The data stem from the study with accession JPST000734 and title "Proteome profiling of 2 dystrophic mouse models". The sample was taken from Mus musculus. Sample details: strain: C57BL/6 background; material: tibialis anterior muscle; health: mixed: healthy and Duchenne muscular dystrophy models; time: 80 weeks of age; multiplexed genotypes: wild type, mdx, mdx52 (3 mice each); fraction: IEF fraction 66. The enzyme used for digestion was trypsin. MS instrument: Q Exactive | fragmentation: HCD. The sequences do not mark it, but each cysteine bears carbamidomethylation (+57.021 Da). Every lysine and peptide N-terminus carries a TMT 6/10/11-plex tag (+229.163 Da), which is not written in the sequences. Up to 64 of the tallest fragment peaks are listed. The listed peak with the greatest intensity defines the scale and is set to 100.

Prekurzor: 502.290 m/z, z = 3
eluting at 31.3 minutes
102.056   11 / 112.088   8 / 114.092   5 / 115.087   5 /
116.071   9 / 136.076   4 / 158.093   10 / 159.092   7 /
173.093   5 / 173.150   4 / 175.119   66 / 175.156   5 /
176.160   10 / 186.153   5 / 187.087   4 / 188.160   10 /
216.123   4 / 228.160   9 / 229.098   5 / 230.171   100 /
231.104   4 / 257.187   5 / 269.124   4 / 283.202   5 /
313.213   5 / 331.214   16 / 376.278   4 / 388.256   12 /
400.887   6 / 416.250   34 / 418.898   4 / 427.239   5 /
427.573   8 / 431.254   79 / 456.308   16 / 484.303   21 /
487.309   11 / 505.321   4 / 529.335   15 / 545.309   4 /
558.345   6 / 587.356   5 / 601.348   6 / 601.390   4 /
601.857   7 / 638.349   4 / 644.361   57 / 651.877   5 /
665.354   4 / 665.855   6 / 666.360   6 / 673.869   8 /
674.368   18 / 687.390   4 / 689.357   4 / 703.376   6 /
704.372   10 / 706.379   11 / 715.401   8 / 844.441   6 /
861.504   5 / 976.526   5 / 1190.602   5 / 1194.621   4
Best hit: WIDAEKER (99%)
Modified residues: only the fixed ones; Matched intensity: 62%; Cleavages seen: 6 of 7; Observed mass: 1503.848 Da; Residues the ladder does not order: K6-E7
Fragment ions:
intact tag 230.171
y5++ 431.254
y1 175.119
b3 644.361
b1 416.250
y3++ 331.214
b2 529.335
a1 388.256
E immonium 102.056
internal EK 487.309
y1-NH3 158.093
b4 715.401
R-NH3 immonium 112.088
W immonium 159.092
b5 844.441
internal AEK 558.345
y6 976.526
y5 861.504
internal AEKE 687.390
y7++ 545.309